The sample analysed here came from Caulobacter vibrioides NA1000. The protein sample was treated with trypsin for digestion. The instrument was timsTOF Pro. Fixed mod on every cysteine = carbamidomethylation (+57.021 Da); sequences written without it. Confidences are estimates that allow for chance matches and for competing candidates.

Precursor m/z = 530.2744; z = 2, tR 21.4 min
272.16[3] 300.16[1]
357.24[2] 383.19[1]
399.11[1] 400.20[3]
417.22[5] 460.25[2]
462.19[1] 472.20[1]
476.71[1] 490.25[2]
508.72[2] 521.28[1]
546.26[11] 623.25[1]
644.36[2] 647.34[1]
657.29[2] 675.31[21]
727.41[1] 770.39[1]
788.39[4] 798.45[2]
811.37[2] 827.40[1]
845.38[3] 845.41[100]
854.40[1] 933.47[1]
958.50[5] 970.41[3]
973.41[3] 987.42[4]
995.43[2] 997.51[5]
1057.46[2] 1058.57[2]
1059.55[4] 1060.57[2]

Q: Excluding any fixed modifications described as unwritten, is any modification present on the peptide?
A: The answer is no.

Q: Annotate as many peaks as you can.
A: 417.22 y3, 546.26 y4, 675.31 y5, 788.39 y6, 845.41 y7, 958.50 y8, 272.16 b3, 657.29 y5-H2O, 770.39 y6-H2O, 827.40 y7-H2O, 521.28 p-H2O++, 1059.55 p, 300.16 GLE internal

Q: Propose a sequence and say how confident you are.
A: TIGLEEQNR
Assignment confidence: high

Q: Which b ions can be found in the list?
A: b3.

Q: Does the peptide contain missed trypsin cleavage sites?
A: Missed cleavages: none.

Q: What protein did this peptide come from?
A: Histidinol-phosphate aminotransferase 1 (hisC1, Q9A671), residues 339 to 347.